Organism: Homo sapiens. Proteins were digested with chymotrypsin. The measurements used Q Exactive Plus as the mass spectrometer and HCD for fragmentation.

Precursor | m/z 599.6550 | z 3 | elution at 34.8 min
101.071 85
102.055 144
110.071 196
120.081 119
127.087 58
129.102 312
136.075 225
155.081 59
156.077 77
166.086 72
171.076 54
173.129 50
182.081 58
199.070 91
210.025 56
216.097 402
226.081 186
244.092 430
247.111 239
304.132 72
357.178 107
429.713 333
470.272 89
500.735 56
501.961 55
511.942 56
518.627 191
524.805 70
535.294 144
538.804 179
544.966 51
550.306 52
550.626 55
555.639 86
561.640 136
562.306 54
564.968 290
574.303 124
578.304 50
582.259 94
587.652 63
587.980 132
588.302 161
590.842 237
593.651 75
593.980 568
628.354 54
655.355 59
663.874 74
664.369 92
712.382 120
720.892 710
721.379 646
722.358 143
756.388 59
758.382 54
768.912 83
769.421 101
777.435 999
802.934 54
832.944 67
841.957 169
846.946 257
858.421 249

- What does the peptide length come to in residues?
  Its length is 15 residues.

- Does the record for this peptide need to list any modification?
  The answer is no.

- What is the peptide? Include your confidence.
  #1 NEINARKIHGERNVF (99%)

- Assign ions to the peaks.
  E immonium = 102.06 | H immonium = 110.07 | F immonium = 120.08 | y1 = 166.09 | a2 = 216.10 | b2-H2O = 226.08 | b2 = 244.09 | b3 = 357.18 | y7++ = 429.71 | b8++ = 470.27 | y13+++ = 518.63 | y4 = 535.29 | b9++ = 538.80 | y9++ = 550.31 | y14+++ = 561.64 | prec-H2O+++ = 593.65 | prec-NH3+++ = 593.98 | y10++ = 628.35 | y11-NH3++ = 655.36 | y11++ = 663.87 | y12-NH3++ = 712.38 | y12++ = 720.89 | y13++ = 777.44 | y14-H2O++ = 832.94 | y14++ = 841.96 | y7 = 858.42